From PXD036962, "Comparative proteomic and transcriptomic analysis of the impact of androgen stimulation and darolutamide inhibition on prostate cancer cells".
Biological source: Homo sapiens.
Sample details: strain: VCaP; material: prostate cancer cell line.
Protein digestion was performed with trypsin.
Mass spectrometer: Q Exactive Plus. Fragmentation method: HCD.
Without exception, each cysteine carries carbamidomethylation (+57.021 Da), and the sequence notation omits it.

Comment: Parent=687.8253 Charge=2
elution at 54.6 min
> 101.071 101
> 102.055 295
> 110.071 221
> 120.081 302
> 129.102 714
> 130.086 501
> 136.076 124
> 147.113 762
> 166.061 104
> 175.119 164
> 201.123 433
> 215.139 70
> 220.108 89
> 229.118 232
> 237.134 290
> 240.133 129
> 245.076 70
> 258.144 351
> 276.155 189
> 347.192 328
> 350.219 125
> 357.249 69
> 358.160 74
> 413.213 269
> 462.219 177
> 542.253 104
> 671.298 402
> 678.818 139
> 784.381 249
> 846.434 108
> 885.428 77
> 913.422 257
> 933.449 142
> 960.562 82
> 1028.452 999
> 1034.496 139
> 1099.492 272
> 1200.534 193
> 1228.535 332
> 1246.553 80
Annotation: y1 +K (147.113), y2 +E (276.155), y3 +A (347.192), y4 +D (462.219), b3 +[Formyl]-RLD (413.213), b4 +E (542.253), b5 +E (671.298), b6 +L (784.381), b7 +E (913.422), b8 +D (1028.452), b9 +A (1099.492), b10 +E (1228.535), y1-H2O (129.102), y1-NH3 (130.086), y2-H2O (258.144), a7 (885.428), a10 (1200.534), parent-H2O++ (678.818), internal LD-CO (201.123), internal LD (229.118), internal DE (245.076), internal LDE (358.160), immonium E (102.055)
Proposed peptides:
- [Formyl]-RLDEELEDAEK - 0.75
- another sequence or form - 0.25